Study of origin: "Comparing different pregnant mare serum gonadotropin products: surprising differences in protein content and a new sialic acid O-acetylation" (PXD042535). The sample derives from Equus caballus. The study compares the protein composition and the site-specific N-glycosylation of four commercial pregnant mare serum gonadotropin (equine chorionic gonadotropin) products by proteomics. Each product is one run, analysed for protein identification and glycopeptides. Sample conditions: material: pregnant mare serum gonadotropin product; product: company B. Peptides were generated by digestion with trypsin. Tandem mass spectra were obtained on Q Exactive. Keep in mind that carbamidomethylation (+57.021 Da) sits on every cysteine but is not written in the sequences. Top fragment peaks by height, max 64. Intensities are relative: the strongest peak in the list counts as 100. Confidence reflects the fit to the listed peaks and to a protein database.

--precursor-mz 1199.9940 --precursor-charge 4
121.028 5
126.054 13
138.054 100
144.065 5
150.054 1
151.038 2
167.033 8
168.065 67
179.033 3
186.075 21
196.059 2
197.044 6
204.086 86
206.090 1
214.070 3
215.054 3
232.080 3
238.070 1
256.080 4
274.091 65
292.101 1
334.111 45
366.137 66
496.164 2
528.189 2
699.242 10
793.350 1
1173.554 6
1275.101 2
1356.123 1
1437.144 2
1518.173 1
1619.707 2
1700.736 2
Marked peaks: -
Shortlist: no confident match
Precursor neutral mass: 4795.947 Da